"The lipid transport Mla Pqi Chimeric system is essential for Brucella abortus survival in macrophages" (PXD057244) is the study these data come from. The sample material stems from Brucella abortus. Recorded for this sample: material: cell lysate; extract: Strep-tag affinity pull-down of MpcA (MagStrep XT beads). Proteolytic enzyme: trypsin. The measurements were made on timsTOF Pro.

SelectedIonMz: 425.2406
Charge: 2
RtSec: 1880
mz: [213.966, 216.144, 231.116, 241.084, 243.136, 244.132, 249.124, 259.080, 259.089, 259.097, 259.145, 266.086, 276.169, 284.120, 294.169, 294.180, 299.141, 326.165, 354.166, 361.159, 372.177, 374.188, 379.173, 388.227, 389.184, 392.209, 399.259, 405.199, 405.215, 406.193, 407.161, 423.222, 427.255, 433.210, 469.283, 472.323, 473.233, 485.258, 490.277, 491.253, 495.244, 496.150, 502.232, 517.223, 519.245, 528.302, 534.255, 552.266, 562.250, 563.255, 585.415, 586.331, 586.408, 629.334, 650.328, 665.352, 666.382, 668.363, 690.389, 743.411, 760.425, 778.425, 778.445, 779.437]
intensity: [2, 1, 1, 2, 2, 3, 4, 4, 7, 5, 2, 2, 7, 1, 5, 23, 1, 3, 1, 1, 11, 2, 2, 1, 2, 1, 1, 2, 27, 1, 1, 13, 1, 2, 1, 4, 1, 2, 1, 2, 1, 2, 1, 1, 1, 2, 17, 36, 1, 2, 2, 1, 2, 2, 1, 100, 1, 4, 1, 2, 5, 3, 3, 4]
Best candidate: ALLEEFK
Reliability: 0.99
Alternative assignments: nothing close
Mods: none | Explained intensity: 71% | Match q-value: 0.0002 | From protein: Large ribosomal subunit protein uL5 (rplE, Q57CS0) | Organism: Brucella abortus | Neutral mass: 848.467 Da | Stretches of unproven order: F6-K7
Matched peaks:
665.352	y5
552.266	y4
405.215	y3-H2O
294.180	y2
534.255	y4-H2O
423.222	y3
372.177	int(LEE)
276.169	y2-H2O
760.425	y6-H2O
778.425	y6
485.258	int(LLEE)
427.255	b4
519.245	int(LEEF)
399.259	a4
354.166	int(LEE-H2O)
406.193	y3-NH3